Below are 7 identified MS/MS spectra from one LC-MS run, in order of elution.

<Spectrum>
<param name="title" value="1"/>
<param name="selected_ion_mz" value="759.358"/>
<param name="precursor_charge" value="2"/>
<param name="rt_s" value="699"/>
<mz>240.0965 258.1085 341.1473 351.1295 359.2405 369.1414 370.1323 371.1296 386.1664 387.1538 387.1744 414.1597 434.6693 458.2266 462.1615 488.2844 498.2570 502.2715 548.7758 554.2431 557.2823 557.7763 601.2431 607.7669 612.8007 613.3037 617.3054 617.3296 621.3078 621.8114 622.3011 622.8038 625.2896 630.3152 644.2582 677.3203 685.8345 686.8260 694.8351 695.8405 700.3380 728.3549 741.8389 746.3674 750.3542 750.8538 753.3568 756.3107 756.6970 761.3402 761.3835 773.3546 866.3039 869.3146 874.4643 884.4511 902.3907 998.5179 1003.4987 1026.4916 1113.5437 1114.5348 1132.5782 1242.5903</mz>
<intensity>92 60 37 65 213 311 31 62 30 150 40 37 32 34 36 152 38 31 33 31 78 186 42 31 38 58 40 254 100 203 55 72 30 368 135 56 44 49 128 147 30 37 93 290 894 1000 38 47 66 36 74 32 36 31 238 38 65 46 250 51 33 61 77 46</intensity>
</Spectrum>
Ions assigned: parent-NH3++ at 750.8538, parent-H2O++ at 750.3542, b3-H2O+ at 369.1414, y6+ at 746.3674, y5+ at 617.3296, y8+ at 1003.4987, y7+ at 874.4643, y3+ at 359.2405, y10-H2O++ at 621.8114, y9-NH3++ at 557.7763, y4+ at 488.2844, b3+ at 387.1538, b5+ at 644.2582, b2-H2O+ at 240.0965, y9-H2O++ at 557.2823, y10-NH3++ 13C at 622.8038, y9-NH3+ at 1114.5348, b2+ at 258.1085, y10-NH3++ at 622.3011, y11-NH3++ at 686.8260, y10-H2O+ at 1242.5903, y6-H2O+ at 728.3549, y9-H2O+ at 1113.5437
Candidate: QEEQEKEEEALR
How sure: 95%

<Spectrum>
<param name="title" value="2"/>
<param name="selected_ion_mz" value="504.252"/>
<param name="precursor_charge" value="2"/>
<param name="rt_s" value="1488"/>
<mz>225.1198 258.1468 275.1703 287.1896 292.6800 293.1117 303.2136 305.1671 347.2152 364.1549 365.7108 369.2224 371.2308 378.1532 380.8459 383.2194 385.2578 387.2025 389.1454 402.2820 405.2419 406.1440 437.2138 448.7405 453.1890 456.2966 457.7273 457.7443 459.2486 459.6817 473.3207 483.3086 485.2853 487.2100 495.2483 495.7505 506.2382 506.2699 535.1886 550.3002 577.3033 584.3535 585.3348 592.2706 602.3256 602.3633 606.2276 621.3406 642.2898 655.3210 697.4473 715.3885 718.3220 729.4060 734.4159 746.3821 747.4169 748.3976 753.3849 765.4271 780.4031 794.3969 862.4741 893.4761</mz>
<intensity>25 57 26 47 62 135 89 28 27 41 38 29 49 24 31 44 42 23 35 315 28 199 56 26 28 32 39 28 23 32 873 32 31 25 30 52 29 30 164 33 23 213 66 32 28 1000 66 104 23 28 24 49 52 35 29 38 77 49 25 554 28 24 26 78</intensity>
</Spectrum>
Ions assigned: y5+ at 602.3633, y4+ at 473.3207, y6+ at 765.4271, y3+ at 402.2820, y5-H2O+ at 584.3535, b3+ at 406.1440, b4+ at 535.1886, int(YE) at 293.1117, y2+ at 303.2136, y6-H2O+ at 747.4169, y5-NH3+ at 585.3348, b5+ at 606.2276, y5-H2O++ at 292.6800, y6-NH3+ at 748.3976, y6++ at 383.2194, y3-NH3+ at 385.2578, y4-NH3+ at 456.2966, parent-H2O++ at 495.2483, y7++ at 448.7405, a3+ at 378.1532
Candidate: [Gln->pyro-Glu]-QMYEAVKR
How sure: 99%

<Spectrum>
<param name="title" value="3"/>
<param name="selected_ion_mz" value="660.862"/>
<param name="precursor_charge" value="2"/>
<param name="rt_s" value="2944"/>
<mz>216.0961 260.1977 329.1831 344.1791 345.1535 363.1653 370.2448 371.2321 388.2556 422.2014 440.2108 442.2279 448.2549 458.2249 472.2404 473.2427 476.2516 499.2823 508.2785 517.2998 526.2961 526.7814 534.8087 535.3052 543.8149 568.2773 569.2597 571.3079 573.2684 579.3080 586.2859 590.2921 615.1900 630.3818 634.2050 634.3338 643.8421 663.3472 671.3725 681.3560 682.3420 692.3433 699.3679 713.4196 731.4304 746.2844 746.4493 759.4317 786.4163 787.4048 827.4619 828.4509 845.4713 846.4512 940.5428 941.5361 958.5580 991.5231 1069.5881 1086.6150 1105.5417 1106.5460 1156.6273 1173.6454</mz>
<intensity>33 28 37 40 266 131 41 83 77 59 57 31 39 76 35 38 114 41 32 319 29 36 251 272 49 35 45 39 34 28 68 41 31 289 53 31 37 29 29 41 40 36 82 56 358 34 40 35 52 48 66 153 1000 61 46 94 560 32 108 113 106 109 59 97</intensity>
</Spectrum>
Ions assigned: y7+ at 845.4713, y8+ at 958.5580, y6+ at 731.4304, y4+ at 517.2998, y5+ at 630.3818, y9-NH3++ at 535.3052, b3-H2O+ at 345.1535, y9-H2O++ at 534.8087, y7-NH3+ at 828.4509, b3+ at 363.1653, b4+ at 476.2516, y9+ at 1086.6150, y9-NH3+ at 1069.5881, y10+ at 1173.6454, y8-NH3+ at 941.5361, y3-NH3+ at 371.2321, y3+ at 388.2556, int(NTLE) at 458.2249, y7-H2O+ at 827.4619, y10-NH3+ at 1156.6273, y6-H2O+ at 713.4196, b7-H2O+ at 786.4163, y9++ at 543.8149, b7-NH3+ at 787.4048, y8-H2O+ at 940.5428, y3-H2O+ at 370.2448, y4-H2O+ at 499.2823, b5+ at 590.2921, int(TLE) at 344.1791, a4+ at 448.2549, int(SQI) at 329.1831, int(TLEQ) at 472.2404, b5-NH3+ at 573.2684, int(SQ) at 216.0961, y2+ at 260.1977
Candidate: FSQINTLEQLK
How sure: 99%

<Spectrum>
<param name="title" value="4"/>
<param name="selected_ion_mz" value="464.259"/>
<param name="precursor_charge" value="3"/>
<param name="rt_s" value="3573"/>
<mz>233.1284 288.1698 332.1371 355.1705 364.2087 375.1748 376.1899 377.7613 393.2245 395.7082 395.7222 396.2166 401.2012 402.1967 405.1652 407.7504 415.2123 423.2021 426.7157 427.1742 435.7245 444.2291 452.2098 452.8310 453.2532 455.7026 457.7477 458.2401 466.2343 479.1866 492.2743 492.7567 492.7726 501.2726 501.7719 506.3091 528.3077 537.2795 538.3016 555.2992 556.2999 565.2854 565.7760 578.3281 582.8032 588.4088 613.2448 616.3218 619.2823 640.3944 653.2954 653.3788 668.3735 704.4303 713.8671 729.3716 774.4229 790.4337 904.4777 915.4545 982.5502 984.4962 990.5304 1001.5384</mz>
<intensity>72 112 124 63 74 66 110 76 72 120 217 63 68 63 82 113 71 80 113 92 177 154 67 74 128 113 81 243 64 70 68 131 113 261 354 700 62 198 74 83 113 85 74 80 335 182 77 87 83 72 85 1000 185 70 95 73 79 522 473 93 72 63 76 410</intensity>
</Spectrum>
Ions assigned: y5+ at 653.3788, y4+ at 506.3091, y6+ at 790.4337, y7+ at 904.4777, y8+ at 1001.5384, y9++ at 582.8032, y8++ at 501.2726, y6++ at 395.7222, y7-NH3++ at 444.2291, y8-NH3++ at 492.7567, y8-NH3+ at 984.4962
Candidate: LLYPNHFFLAR
How sure: 99%

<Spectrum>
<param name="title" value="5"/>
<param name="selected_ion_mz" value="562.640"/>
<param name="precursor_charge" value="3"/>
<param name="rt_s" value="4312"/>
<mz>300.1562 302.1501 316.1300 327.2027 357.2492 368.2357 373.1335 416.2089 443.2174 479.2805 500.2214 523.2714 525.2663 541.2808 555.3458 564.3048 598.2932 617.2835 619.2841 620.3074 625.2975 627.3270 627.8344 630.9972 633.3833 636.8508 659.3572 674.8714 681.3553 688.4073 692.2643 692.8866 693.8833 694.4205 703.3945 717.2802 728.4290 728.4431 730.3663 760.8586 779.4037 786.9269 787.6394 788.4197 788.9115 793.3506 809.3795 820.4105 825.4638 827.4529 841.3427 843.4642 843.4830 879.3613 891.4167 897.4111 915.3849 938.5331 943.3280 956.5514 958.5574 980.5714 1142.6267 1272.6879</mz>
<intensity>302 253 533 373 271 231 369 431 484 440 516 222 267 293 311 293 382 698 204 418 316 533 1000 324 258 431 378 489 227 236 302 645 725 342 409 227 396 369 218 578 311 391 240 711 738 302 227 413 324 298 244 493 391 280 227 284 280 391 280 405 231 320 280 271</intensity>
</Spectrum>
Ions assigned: y10-NH3++ at 627.8344, y11++ at 692.8866, y10-H2O++ at 627.3270, y7+ at 843.4642, y8+ at 956.5514, y13++ at 786.9269, y8-H2O+ at 938.5331, y6+ at 728.4431, y7-H2O+ at 825.4638, y9+ at 1142.6267, y3+ at 357.2492, b3+ at 302.1501, b6+ at 730.3663
Candidate: LGMIEWLDNTRPLK
How sure: 99%

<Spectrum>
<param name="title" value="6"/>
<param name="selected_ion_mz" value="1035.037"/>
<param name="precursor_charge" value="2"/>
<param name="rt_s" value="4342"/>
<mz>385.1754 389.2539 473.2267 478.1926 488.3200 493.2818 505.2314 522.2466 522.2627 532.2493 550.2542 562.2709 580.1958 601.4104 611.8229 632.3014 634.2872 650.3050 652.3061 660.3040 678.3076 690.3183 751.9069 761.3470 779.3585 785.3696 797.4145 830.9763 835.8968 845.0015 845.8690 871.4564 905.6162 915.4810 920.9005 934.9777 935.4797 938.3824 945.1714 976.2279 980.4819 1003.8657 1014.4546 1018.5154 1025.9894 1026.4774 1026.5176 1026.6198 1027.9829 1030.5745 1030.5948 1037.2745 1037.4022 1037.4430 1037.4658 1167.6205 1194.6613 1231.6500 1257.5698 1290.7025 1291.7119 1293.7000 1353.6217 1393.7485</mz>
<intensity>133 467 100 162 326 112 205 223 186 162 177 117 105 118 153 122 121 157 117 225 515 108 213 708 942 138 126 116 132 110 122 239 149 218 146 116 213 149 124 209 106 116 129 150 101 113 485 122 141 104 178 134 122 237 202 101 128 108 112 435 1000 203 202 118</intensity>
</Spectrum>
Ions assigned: b7+ at 779.3585, b7-H2O+ at 761.3470, b6+ at 678.3076, parent-NH3++ at 1026.5176, y3+ at 389.2539, y11+ at 1290.7025, y4+ at 488.3200, b6-H2O+ at 660.3040, y13-NH3++ at 751.9069, y16++ 13C at 935.4797, b12+ at 1353.6217, y9+ at 1030.5948, b5+ at 550.2542, int(EGYQ) at 478.1926, b5-H2O+ at 532.2493, y5+ at 601.4104, y16++ at 934.9777
Candidate: SIEGYQTPYTNVDIVTIR
How sure: 98%

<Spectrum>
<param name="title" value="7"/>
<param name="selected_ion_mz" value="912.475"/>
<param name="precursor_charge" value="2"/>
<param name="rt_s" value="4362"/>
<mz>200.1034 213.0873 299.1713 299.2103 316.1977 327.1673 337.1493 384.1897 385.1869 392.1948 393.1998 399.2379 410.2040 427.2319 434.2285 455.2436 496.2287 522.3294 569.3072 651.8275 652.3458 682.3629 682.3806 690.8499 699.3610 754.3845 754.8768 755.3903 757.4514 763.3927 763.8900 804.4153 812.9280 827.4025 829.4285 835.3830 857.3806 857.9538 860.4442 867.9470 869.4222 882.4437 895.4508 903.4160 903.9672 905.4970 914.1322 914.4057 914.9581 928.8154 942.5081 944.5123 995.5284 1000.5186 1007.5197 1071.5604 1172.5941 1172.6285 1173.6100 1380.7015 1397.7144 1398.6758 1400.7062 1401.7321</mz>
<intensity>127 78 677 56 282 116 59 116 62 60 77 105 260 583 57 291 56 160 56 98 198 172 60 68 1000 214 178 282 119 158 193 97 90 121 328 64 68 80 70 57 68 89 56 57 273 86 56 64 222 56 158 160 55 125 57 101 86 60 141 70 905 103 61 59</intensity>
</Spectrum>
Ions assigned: y11++ at 699.3610, y11+ at 1397.7144, b3+ at 299.1713, b4+ at 427.2319, y6+ at 829.4285, parent-NH3++ at 903.9672, b4-NH3+ at 410.2040, y12-H2O++ at 754.3845, b6+ at 652.3458, y12++ 13C at 763.8900, y12-NH3++ at 754.8768, y5+ at 682.3629, y4+ at 522.3294, y7+ at 942.5081, y12++ at 763.3927, b2+ at 200.1034, int(PQT) at 327.1673, a4+ at 399.2379, y8+ at 1071.5604, y13-NH3++ at 804.4153, y13++ at 812.9280, b8+ at 882.4437, y9+ at 1172.5941, y11-NH3+ at 1380.7015, y11-NH3++ at 690.8499, y14-H2O++ at 867.9470, b9+ at 995.5284
Candidate: AQVQPQTELFC[Carbamidomethyl]YVIK
How sure: 99%

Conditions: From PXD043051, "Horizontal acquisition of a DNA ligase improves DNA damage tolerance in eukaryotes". This one is from Adineta vaga. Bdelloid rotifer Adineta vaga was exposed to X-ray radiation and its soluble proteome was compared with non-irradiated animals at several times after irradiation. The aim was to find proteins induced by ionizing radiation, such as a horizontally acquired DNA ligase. Conditions of this sample: material: whole animal soluble protein extract. Protease used: trypsin. Measurements were performed with timsTOF Pro as the instrument.